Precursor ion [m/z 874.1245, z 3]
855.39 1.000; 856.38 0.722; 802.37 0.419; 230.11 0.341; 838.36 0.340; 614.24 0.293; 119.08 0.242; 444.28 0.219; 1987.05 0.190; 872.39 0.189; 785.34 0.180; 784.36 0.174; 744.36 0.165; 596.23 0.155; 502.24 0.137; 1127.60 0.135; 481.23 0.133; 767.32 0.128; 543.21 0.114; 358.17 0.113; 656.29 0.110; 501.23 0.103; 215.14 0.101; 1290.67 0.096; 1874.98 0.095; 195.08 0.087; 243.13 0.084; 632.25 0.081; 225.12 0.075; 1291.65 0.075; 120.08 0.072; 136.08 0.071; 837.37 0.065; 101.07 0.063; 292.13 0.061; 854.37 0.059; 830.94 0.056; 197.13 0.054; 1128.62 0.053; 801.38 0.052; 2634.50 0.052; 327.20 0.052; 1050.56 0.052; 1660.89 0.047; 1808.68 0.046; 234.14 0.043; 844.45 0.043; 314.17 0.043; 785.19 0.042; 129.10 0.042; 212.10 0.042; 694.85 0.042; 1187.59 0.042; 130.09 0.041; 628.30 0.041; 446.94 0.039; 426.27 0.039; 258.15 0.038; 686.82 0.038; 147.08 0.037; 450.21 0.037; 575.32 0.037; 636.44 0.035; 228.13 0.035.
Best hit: TQQYLLNVLEQYPQDRIEIEK, probability 90%
Modified residues: none
Calculated monoisotopic mass: 2619.3544 Da
Matched intensity: 17%
Backbone bonds with an ion: 7 of 20
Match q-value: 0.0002
From protein: N-acetyldiaminopimelate deacetylase (ykuR, O34916)
Position in protein: 26-46
Residues whose order the peaks leave open: T1-Q2, L6-V8, L9-Q11, P13-K21
Fragment assignments:
- y9, 1127.60
- y10, 1290.67
- y13, 1660.89
- y13++, 830.94
- y16, 1987.05
- y17++, 1050.56
- b2, 230.11
- b3, 358.17
- y1-H2O, 129.10
- y1-NH3, 130.09
- y2-H2O, 258.15
- b2-H2O, 212.10
- Q immonium, 101.07
- Y immonium, 136.08

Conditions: The sample derives from Bacillus subtilis subsp. subtilis str. 168. Recorded for this sample: strain: 168. Proteins were subjected to digestion with trypsin. Instrument used: Q Exactive.